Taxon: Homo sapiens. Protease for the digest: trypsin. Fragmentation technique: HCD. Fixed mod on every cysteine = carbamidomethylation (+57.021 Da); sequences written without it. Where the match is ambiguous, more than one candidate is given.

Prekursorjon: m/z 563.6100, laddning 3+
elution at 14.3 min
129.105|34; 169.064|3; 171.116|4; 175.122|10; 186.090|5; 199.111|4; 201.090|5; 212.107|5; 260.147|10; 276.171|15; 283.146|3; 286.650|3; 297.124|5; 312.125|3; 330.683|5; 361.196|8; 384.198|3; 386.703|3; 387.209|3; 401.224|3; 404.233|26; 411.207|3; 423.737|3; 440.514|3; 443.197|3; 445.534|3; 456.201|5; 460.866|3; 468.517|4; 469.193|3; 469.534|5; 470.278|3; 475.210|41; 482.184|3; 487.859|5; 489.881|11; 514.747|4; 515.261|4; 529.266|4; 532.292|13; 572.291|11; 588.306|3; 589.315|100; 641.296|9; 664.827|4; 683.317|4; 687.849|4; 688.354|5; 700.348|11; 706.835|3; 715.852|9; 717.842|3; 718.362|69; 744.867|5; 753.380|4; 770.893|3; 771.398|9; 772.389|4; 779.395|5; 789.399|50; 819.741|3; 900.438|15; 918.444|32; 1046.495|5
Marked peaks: 175.122: y1 +R, 276.171: y2 +T, 404.233: y3 +Q, 532.292: y4 +Q, 589.315: y5 +G, 718.362: y6 +E, 789.399: y7 +A, 918.444: y8 +E, 1046.495: y9 +Q, 664.827: y12(2+) +PNA, 779.395: y14(2+) +KT, 260.147: b2 +MK, 361.196: b3 +T, 572.291: b5 +PN, 286.650: b5(2+), 771.398: b7 +AQ, 900.438: b8 +E, 387.209: y3-17, 515.261: y4-17, 700.348: y6-18, 514.747: y9-18(2+), 706.835: y13-17(2+), 753.380: b7-18, 171.116: int(TP-28), 186.090: int(NA), 199.111: int(TP), 201.090: int(EA), 212.107: int(PN), 283.146: int(PNA), 411.207: int(PNAQ), 443.197: int(NAQE)
Putative peptide: MKTPNAQEAEGQQTR - very high, 99%
Mods: none; Calculated mass: 1687.7948 Da; Bonds covered: 13 of 14; Neutral mass: 1687.808 Da